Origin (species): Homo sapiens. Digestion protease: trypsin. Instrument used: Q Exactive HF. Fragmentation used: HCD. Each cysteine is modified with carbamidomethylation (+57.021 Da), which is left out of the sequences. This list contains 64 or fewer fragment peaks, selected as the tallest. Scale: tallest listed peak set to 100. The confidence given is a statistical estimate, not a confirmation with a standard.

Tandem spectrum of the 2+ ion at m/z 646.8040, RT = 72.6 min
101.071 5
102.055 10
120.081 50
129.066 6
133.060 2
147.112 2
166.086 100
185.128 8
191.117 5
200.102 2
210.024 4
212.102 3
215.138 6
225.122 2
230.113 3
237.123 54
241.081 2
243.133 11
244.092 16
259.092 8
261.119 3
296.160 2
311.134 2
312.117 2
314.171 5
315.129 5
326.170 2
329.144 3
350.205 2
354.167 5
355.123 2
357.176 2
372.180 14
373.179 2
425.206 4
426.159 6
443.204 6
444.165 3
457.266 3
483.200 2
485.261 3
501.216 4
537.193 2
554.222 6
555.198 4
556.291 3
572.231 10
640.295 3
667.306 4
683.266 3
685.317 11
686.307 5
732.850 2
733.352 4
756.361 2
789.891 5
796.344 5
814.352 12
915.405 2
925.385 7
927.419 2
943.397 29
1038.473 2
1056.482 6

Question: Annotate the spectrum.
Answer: 166.086 is y1 +F; 237.123 is y2 +A; 350.205 is y3 +I; 129.066 is b2 +GA; 244.092 is b3 +D; 572.231 is b6 +QAE; 685.317 is b7 +L; 814.352 is b8 +E; 943.397 is b9 +E; 1056.482 is b10 +I; 355.123 is b4-NH3; 426.159 is b5-NH3; 554.222 is b6-H2O; 555.198 is b6-NH3; 667.306 is b7-H2O; 796.344 is b8-H2O; 925.385 is b9-H2O; 1038.473 is b10-H2O; 101.071 is a2; 915.405 is a9; 185.128 is int IA; 200.102 is int QA; 215.138 is int EL-CO; 225.122 is int EL-H2O; 241.081 is int EE-H2O; 243.133 is int EL; 259.092 is int EE; 296.160 is int AEL-H2O; 311.134 is int QAE-H2O; 314.171 is int AEL; 315.129 is int ADQ; 329.144 is int QAE; 485.261 is int LEEI; 501.216 is int ELEE; 102.055 is imm(E); 120.081 is imm(F)

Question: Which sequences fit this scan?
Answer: GADQAELEEIAF - 0.99